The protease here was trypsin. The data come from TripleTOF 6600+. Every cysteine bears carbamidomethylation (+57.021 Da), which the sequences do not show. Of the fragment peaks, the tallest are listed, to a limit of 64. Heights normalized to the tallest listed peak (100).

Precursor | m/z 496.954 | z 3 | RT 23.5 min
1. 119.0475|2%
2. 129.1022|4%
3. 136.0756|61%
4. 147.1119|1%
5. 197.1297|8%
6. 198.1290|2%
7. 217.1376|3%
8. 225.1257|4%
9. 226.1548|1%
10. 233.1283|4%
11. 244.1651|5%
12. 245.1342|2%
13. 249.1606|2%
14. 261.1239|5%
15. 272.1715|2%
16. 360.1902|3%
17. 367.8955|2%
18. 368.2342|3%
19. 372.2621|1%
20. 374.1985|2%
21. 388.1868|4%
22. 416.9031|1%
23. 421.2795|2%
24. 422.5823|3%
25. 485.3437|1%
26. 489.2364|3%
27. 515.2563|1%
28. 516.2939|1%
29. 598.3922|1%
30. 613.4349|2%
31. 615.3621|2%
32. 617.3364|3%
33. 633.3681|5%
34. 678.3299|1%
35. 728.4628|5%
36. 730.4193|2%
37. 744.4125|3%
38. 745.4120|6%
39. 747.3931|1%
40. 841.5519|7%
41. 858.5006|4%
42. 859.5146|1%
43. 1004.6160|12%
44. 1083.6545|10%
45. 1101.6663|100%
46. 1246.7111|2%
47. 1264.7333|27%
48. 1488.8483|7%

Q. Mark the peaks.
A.
* 147.1119 = y1
* 244.1651 = y2
* 372.2621 = y3
* 485.3437 = y4
* 613.4349 = y5
* 728.4628 = y6
* 841.5519 = y7
* 421.2795 = y7 2+
* 1004.6160 = y8
* 1101.6663 = y9
* 367.8955 = y9 3+
* 1264.7333 = y10
* 225.1257 = b2
* 388.1868 = b3
* 129.1022 = y1-H2O
* 226.1548 = y2-H2O
* 1083.6545 = y9-H2O
* 1246.7111 = y10-H2O
* 197.1297 = a2
* 360.1902 = a3
* 1488.8483 = parent
* 233.1283 = internal YP-CO
* 261.1239 = internal YP
* 489.2364 = internal PYID
* 136.0756 = immonium Y

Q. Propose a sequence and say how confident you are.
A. (-17.03)-QLYPYIDKIKPK
P(correct): 99%